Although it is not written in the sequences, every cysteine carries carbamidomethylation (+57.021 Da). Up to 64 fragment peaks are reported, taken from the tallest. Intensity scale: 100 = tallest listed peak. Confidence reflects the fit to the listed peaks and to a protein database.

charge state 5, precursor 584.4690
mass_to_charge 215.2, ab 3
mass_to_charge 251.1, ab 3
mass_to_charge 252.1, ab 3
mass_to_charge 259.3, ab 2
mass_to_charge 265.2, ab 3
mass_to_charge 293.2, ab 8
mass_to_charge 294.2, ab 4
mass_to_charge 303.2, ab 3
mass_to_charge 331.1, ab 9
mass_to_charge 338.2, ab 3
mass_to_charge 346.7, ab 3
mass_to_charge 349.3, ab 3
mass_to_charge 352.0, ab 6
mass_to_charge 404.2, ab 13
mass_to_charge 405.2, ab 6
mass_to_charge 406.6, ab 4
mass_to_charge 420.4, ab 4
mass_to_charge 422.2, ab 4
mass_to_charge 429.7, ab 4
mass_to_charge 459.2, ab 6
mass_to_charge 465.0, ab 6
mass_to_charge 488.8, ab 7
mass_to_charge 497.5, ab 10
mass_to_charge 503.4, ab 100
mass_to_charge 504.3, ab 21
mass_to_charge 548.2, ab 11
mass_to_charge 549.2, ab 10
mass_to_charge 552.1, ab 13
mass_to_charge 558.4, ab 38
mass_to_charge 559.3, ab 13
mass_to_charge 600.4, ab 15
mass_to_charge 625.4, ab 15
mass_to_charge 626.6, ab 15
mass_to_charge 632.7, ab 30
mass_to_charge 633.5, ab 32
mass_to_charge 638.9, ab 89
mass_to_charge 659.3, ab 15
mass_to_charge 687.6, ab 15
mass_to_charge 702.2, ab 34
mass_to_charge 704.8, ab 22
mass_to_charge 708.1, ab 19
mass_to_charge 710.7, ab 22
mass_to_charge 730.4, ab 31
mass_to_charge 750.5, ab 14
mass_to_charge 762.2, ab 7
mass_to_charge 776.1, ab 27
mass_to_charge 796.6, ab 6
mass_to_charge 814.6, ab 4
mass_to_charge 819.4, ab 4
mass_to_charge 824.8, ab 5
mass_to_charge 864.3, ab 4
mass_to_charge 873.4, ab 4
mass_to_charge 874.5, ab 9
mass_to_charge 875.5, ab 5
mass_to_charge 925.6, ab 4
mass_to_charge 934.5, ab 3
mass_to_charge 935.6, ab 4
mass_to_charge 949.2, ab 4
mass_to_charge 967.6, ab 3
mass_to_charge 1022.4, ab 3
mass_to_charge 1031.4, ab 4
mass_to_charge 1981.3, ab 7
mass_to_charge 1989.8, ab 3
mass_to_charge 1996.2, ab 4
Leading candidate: N[Deamidated]GNMNHKPQYPHSYEDFKGDVQPSK - likely; alternatively NGNMNHKPQ[Deamidated]YPHSYEDFKGDVQPSK - long shot; alternatively NGN[Deamidated]MNHKPQYPHSYEDFKGDVQPSK - long shot; alternatively NGNMN[Deamidated]HKPQYPHSYEDFKGDVQPSK - long shot
Observed mass: 2917.309 Da
Ions assigned (first sequence): 259.3 a3+; 331.1 y3+; 429.7 y8++; 459.2 y4+; 558.4 y5+; 559.3 y5+ 13C; 600.4 b15+++; 625.4 y11++; 638.9 b16+++; 702.2 y18-H2O+++ or b12-NH3++; 708.1 y18+++; 710.7 b12++; 730.4 y7+; 750.5 y13++; 796.6 y20+++; 819.4 y14++; 1022.4 b9+

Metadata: Source organism: Arabidopsis thaliana. The proteins were cleaved with trypsin. MS instrument: LTQ Orbitrap Velos. Fragment masses are of low resolution, good to about 0.5 m/z.